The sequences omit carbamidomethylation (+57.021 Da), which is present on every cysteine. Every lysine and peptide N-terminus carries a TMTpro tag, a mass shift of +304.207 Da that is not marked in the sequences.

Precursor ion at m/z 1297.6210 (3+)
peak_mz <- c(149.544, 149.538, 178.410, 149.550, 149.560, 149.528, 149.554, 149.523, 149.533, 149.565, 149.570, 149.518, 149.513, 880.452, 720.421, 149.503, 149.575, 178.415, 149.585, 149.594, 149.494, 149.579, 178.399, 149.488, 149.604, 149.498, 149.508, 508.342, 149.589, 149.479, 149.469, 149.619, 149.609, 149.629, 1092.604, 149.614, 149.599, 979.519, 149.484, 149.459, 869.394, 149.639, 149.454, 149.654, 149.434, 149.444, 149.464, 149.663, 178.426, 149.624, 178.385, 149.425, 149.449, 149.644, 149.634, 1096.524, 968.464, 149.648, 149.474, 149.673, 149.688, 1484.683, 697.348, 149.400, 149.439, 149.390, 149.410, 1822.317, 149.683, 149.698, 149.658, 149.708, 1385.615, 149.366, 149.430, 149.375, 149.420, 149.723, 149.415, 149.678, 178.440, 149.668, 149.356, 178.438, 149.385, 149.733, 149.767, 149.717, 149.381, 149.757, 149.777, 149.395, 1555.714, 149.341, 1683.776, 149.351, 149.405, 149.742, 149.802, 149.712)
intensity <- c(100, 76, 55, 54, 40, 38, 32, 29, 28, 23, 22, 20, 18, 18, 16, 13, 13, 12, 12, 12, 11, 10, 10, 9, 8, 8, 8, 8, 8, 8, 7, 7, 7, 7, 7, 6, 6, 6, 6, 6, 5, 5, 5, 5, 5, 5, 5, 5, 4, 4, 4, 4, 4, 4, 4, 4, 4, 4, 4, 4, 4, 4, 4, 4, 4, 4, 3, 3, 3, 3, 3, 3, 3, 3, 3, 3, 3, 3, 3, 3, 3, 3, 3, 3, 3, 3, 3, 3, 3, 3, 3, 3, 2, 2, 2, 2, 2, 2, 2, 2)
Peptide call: NYDGDVQSDSVAQGYGSLGM[Oxidation]M[Oxidation]TSVLVCPDGK
Posterior probability: 90%
Competing matches: none found
Mods: oxidation on M20 and oxidation on M21 | Formula: C151[13C]14H262N38[15N]4O59S3 | Calculated mass: 3889.8306 Da | Mass error: +2.7 ppm | Bond coverage: 13 of 30 | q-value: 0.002 | Order not fixed by the main ion series: N1-D3, G4-D5, S8-S10, G14-V24, P28-D29, G30-K31
Peak assignments:
- y2, 508.342
- b3, 697.348
- y4, 720.421
- b5, 869.394
- y5, 880.452
- b6, 968.464
- y6, 979.519
- y7, 1092.604
- b7, 1096.524
- b10, 1385.615
- b11, 1484.683
- b12, 1555.714
- b13, 1683.776

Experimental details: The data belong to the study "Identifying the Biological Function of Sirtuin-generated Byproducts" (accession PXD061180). The sample was taken from Homo sapiens. Conditions of this sample: strain: HCT116; material: cell lysate; extract: soluble fraction after 48-58 °C heat gradient; multiplexed treatments: water control, O-acetyl-ADP-ribose, ADP-ribose, nicotinamide, NAD, AMP (1 mM each). Digestion of the proteins employed trypsin. Tandem mass spectra were obtained on Orbitrap Fusion Lumos by means of HCD fragmentation.